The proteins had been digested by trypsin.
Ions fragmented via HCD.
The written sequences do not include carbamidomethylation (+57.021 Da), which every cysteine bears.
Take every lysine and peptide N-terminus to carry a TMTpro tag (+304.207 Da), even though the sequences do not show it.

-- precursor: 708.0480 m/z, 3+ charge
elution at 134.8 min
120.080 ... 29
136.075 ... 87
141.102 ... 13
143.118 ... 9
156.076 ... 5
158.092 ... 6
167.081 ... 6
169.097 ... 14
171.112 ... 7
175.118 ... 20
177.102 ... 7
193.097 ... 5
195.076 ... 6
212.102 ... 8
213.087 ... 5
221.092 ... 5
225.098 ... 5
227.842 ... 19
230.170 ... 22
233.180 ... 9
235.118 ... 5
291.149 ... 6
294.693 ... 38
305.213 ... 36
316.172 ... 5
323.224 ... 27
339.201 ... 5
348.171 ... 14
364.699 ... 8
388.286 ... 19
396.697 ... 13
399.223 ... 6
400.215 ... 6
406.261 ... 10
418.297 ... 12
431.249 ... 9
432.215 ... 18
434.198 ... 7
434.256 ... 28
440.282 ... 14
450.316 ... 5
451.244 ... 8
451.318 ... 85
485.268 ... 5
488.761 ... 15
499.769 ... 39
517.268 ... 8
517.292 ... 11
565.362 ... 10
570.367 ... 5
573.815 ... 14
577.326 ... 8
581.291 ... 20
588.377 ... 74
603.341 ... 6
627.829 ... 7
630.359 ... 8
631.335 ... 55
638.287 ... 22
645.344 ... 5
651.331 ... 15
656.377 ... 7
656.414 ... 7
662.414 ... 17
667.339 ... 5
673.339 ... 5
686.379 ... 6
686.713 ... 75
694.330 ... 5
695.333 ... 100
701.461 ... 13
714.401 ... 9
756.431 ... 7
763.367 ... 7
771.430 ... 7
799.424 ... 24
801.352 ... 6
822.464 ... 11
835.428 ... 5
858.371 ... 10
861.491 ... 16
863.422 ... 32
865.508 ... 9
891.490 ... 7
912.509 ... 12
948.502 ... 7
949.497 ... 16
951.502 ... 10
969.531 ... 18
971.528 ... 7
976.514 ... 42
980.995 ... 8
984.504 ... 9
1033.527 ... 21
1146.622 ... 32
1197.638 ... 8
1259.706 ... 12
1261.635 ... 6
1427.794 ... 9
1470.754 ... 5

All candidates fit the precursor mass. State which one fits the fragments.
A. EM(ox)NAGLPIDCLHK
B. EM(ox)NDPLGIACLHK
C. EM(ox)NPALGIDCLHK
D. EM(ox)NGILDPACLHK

C = EM(ox)NPALGIDCLHK.

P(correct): 0.99
Ions assigned: 294.69: y(2)++; 305.21: cleaved tag; 339.20: int. PALG; 399.22: int. LGID; 406.26: a(1); 431.25: y(4)++; 434.26: b(1); 451.32: y(1); 488.76: y(5)++; 517.29: b(2)-CH4SO; 570.37: y(2)-H2O; 573.82: y(7)++; 581.29: b(2); 588.38: y(2); 630.36: y(8)++; 631.34: b(3)-CH4SO; 667.34: a(3); 686.71: prec-CH4SO+++; 695.33: b(3); 701.46: y(3); 714.40: y(10)++; 771.43: y(11)++; 799.42: b(5)-CH4SO; 835.43: a(5); 861.49: y(4); 863.42: b(5); 912.51: b(6)-CH4SO; 969.53: b(7)-CH4SO; 976.51: b(6); 1033.53: b(7); 1146.62: b(8); 1197.64: b(9)-CH4SO; 1259.71: y(8); 1261.64: b(9); 1427.79: y(10); 1470.75: b(11)-CH4SO